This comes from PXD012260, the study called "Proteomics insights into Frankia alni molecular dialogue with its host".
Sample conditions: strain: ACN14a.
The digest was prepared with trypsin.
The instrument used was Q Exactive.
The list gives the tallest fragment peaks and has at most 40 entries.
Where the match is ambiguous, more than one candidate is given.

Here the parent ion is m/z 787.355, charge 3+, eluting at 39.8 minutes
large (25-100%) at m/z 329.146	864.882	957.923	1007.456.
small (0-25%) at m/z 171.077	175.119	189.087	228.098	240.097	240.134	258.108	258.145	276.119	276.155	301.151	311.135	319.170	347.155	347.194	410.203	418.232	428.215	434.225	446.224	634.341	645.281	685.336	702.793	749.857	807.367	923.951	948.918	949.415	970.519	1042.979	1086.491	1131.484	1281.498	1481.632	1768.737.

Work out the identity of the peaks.
276.155 y2 +EK
347.194 y3 +A
434.225 y4 +S
634.341 y6 +SI
685.336 y12++
749.857 y13++ +E
807.367 y14++ +D
864.882 y15++ +D
957.923 y16++ +W
1042.979 y18++ +AV
1086.491 y19++ +S
189.087 b2 +TS
276.119 b3 +S
347.155 b4 +A
446.224 b5 +V
258.145 y2-H2O
948.918 y16-H2O++
949.415 y16-NH3++
171.077 b2-H2O
258.108 b3-H2O
329.146 b4-H2O
428.215 b5-H2O
418.232 a5

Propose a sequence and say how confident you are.
TSSAVWDDETAERYDSISAEK
Probability correct: 99%

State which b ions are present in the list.
b2, b3, b4 and b5.

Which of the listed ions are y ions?
y2, y3, y4, y6, y12, y13, y14, y15, y16, y18 and y19.